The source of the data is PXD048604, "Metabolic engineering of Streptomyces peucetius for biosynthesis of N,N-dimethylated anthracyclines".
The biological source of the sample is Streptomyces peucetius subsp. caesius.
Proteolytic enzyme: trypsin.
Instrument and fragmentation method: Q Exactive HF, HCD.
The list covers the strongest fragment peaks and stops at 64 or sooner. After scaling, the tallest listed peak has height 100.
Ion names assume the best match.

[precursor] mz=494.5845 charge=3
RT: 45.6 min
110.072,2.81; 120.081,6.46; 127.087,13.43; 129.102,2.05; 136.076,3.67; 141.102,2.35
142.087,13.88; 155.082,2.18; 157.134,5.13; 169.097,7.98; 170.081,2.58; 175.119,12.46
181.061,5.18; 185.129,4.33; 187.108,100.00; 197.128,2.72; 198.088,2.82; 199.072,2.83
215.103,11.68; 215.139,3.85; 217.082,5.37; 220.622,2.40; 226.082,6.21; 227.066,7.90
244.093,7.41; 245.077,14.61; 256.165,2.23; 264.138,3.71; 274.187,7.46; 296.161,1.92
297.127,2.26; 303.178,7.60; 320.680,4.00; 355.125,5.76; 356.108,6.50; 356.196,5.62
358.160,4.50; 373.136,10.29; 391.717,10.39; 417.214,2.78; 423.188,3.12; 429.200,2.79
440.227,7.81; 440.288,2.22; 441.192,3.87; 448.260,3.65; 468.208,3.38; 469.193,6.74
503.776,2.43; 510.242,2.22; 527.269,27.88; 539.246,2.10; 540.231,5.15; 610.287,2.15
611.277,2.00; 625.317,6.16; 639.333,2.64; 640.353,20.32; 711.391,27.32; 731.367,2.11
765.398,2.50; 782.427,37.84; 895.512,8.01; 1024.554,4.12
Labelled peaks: 175.12 -> y1 | 303.18 -> y2 | 220.62 -> y3^2 | 527.27 -> y4 | 264.14 -> y4^2 | 640.35 -> y5 | 320.68 -> y5^2 | 711.39 -> y6 | 356.20 -> y6^2 | 782.43 -> y7 | 391.72 -> y7^2 | 895.51 -> y8 | 448.26 -> y8^2 | 1024.55 -> y9 | 215.10 -> b2 | 510.24 -> y4-NH3 | 765.40 -> y7-NH3 | 503.78 -> y9-H2O^2 | 625.32 -> y11-H2O^2 | 187.11 -> a2 | 157.13 -> internal-IA-CO | 185.13 -> internal-IA | 217.08 -> internal-DE-CO | 227.07 -> internal-DE-H2O | 244.09 -> internal-QD | 245.08 -> internal-DE | 256.17 -> internal-IAA | 355.13 -> internal-QDE-H2O | 358.16 -> internal-DEI | 373.14 -> internal-QDE | 429.20 -> internal-DEIA | 110.07 -> imm H
Best match: DVQDEIAALSHQR
Estimated confidence: confident, 99%
Other possibilities: none
Monoisotopic mass: 1480.7270 Da
Share of listed intensity explained: 72%
Cleavages seen: 10 of 12
Neutral mass: 1480.732 Da